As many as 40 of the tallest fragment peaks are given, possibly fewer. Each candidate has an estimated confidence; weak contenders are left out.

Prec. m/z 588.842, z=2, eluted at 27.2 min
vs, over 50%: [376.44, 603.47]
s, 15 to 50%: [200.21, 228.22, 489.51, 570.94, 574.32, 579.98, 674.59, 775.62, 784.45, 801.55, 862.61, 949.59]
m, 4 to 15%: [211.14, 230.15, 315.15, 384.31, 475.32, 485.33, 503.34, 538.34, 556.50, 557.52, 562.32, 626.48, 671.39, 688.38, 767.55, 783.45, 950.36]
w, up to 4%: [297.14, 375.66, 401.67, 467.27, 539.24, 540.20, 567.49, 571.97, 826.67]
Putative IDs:
* NLSSTANLK(tmt) (0.99)
Monoisotopic mass: 1175.6713 Da
Bonds covered: 7 of 8
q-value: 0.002
Protein match: Titin (Ttn, A2ASS6)
Position in protein: 13438-13446
Precursor neutral mass: 1175.669 Da
Residues the ladder does not order: N1-L2
Marked peaks: 376.44 y(1)+, 489.51 y(2)+, 603.47 y(3)+, 674.59 y(4)+, 775.62 y(5)+, 862.61 y(6)+, 949.59 y(7)+, 228.22 b(2)+, 315.15 b(3)+, 503.34 b(5)+, 574.32 b(6)+, 688.38 b(7)+, 801.55 b(8)+, 211.14 b(2)-NH3+, 297.14 b(3)-H2O+, 384.31 b(4)-H2O+, 485.33 b(5)-H2O+, 556.50 b(6)-H2O+, 671.39 b(7)-NH3+, 783.45 b(8)-H2O+, 784.45 b(8)-NH3+, 200.21 a(2)+, 475.32 y(7)++ or a(5)+, 579.98 p-H2O++

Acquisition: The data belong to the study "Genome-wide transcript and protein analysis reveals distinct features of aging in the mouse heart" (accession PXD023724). Derived from Mus musculus. The sample: strain: Diversity Outbred; material: heart; mixed in run: 10 mice of ages 6, 12 and 18 months, both sexes. Digestion protease: trypsin. Spectra from Orbitrap Fusion, fragmentation method CID. Expect fragment mass errors of up to 0.5 m/z.